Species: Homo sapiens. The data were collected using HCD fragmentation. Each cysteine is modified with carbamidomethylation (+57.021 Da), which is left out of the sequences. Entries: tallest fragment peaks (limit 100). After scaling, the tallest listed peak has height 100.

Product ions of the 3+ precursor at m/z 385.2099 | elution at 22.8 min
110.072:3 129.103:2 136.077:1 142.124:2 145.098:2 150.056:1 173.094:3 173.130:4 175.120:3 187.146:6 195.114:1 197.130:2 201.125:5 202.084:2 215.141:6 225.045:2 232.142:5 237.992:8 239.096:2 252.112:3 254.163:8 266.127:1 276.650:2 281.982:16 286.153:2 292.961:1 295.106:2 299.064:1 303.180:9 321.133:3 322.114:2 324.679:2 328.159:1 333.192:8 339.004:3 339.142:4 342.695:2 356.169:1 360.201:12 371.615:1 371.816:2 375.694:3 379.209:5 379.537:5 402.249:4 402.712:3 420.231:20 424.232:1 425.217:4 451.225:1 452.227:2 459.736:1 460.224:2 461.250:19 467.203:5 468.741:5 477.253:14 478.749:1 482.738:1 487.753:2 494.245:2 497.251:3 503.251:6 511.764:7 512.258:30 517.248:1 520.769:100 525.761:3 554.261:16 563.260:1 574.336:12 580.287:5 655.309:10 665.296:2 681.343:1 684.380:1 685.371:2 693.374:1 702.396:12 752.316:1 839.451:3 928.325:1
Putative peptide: ISNHQLTQGR, probability 99%
Modified residues: none
Chemical formula: C47H80N18O16
Monoisotopic mass: 1152.6000 Da
Bond coverage: 9 of 9
Taxon: Homo sapiens
Measured neutral mass: 1152.608 Da
Marked peaks:
| m/z | ion |
|---|---|
| 110.072 | H immonium |
| 173.130 | a2 |
| 175.120 | y1 |
| 187.146 | internal LT-28 |
| 197.130 | internal LT-18 |
| 201.125 | b2 |
| 202.084 | internal SN |
| 215.141 | internal LT |
| 232.142 | y2 |
| 252.112 | internal NH |
| 266.127 | internal HQ |
| 321.133 | internal SNH-18 |
| 339.142 | internal SNH |
| 342.695 | y6-18^2 |
| 360.201 | y3 |
| 379.209 | precursor-18^3 |
| 379.537 | precursor-17^3 |
| 420.231 | y7^2 |
| 424.232 | a4 |
| 452.227 | b4 |
| 461.250 | y4 |
| 467.203 | internal SNHQ |
| 468.741 | y8-17^2 |
| 477.253 | y8^2 |
| 511.764 | y9-18^2 |
| 512.258 | y9-17^2 |
| 520.769 | y9^2 |
| 563.260 | b5-17 |
| 574.336 | y5 |
| 580.287 | b5 |
| 684.380 | y6-18 |
| 685.371 | y6-17 |
| 693.374 | b6 |
| 702.396 | y6 |
| 839.451 | y7 |